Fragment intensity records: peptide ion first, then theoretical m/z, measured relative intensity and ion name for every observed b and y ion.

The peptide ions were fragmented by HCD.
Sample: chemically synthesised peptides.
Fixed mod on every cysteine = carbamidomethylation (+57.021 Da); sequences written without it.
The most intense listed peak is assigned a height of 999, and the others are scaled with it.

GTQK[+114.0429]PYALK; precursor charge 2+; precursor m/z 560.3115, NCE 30
(147.11, 470) [y1] | (159.08, 110) [b2]
(260.20, 180) [y2] | (331.23, 130) [y3]
(417.25, 40) [y6^2] | (481.28, 120) [y7^2]
(494.30, 110) [y4] | (529.27, 240) [b4]
(531.80, 160) [y8^2] | (591.35, 999) [y5]
(833.49, 420) [y6] | (860.43, 50) [b7]
(961.55, 120) [y7] | (973.51, 90) [b8]

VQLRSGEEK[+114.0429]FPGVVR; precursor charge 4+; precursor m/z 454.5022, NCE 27
(175.12, 40) [y1] | (228.13, 110) [b2]
(264.17, 300) [y5^2] | (274.19, 40) [y2]
(337.70, 40) [y6^2] | (373.26, 50) [y3]
(385.71, 10) [b7^2] | (430.23, 20) [b10^3]
(430.28, 190) [y4] | (450.23, 20) [b8^2]
(458.77, 10) [y7^2] | (527.33, 999) [y5]
(529.96, 40) [y13^3] | (571.30, 30) [b9^2]
(572.64, 30) [y14^3] | (587.81, 20) [y9^2]
(644.84, 10) [b10^2] | (674.40, 130) [y6]
(737.89, 10) [y12^2] | (770.42, 20) [b7]
(899.46, 30) [b8]

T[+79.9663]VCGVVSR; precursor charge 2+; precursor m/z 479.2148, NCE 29
(175.12, 70) [y1] | (262.15, 70) [y2]
(281.09, 20) [b2] | (339.17, 280) [y6^2]
(361.22, 180) [y3] | (388.71, 130) [y7^2]
(460.29, 70) [y4] | (517.31, 829) [y5]
(677.34, 999) [y6] | (776.41, 370) [y7]

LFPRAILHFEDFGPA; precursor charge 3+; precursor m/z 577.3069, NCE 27
(187.11, 350) [y2] | (244.13, 60) [y3]
(261.16, 10) [b2] | (474.79, 40) [b8^2]
(548.33, 40) [b9^2] | (612.85, 50) [b10^2]
(670.36, 240) [b11^2] | (698.43, 10) [b6]
(735.38, 20) [y13^2] | (743.90, 100) [b12^2]
(772.41, 999) [b13^2] | (811.52, 30) [b7]
(948.58, 30) [b8]

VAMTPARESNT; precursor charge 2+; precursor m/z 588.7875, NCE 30
(120.07, 160) [y1] | (171.11, 310) [b2]
(234.11, 20) [y2] | (302.15, 130) [b3]
(387.69, 200) [y7^2] | (403.20, 100) [b4]
(438.21, 50) [y8^2] | (503.73, 20) [y9^2]
(606.28, 20) [y5] | (677.32, 50) [y6]
(774.37, 999) [y7] | (875.42, 340) [y8]
(1006.46, 280) [y9] | (1077.50, 90) [y10]